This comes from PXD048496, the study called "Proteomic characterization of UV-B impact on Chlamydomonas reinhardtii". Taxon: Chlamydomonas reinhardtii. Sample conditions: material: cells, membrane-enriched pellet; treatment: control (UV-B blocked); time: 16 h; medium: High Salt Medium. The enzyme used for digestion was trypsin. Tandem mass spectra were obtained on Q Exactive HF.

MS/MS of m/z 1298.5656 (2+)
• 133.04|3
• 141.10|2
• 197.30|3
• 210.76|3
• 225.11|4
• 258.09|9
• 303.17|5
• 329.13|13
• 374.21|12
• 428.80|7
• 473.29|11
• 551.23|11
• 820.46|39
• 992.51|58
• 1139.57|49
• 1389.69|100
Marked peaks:
y3	303.17
y4	374.21
y5	473.29
y8	820.46
y10	992.51
y11	1139.57
y13	1389.69
b3	329.13
a2	141.10
imm C(cam)	133.04
Rank 1: APC[+57.0215]PSC[+57.0215]GSENFSYFGDVFTVAGAR, strong, 90%
PTMs: carbamidomethylation on C3 and carbamidomethylation on C6 | Formula: C113H162N30O37S2 | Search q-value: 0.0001 | Precursor neutral mass: 2595.117 Da